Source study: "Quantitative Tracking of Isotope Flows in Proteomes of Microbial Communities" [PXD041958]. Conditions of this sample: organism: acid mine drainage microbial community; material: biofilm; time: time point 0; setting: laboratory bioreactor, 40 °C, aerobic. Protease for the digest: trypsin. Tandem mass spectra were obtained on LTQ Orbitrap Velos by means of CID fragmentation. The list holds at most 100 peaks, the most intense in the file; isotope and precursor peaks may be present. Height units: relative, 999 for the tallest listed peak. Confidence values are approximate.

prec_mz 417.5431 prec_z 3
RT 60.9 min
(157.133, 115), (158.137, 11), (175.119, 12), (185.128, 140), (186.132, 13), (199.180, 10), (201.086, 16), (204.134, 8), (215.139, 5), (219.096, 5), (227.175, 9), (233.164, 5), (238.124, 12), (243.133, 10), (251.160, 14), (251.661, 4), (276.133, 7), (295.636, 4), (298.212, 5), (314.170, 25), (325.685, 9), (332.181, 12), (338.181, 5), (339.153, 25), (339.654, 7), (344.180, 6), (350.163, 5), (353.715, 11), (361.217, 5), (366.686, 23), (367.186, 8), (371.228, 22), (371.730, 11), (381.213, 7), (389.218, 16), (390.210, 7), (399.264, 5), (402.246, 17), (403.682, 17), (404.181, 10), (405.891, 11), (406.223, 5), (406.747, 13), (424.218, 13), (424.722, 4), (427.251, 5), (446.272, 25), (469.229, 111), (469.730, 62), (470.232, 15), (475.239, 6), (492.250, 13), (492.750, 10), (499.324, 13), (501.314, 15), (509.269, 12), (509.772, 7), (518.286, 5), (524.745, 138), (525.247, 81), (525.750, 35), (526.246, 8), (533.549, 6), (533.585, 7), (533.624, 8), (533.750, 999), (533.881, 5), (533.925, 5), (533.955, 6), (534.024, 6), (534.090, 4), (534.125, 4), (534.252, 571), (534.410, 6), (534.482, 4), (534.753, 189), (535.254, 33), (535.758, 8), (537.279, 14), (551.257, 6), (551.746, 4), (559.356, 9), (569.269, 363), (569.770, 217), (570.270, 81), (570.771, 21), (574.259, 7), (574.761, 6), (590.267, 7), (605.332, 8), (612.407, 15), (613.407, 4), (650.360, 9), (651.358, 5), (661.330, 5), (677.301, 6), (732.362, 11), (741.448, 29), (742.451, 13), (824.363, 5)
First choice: LAEIFSDHYR - 0.99
Modified residues: none
Error: -1.3 ppm
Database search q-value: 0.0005
Order taken from the database: none
Fragment matches:
m/z 175.119: y1
m/z 338.181: y2
m/z 475.239: y3
m/z 238.124: y3++
m/z 590.267: y4
m/z 295.636: y4++
m/z 677.301: y5
m/z 339.153: y5++
m/z 824.363: y6
m/z 469.229: y7++
m/z 533.750: y8++
m/z 569.269: y9++
m/z 185.128: b2
m/z 314.170: b3
m/z 427.251: b4
m/z 403.682: y6-H2O++
m/z 524.745: y8-H2O++
m/z 157.133: a2
m/z 201.086: int. AE
m/z 215.139: int. EI-CO
m/z 243.133: int. EI
m/z 158.137: a2 isotope
m/z 186.132: b2 isotope
m/z 339.654: y5++ isotope
m/z 404.181: y6-H2O++ isotope
m/z 469.730: y7++ isotope
m/z 470.232: y7++ 2nd isotope
m/z 525.247: y8-H2O++ isotope
m/z 525.750: y8-H2O++ 2nd isotope
m/z 569.770: y9++ isotope
m/z 570.270: y9++ 2nd isotope
m/z 570.771: y9++ 3rd isotope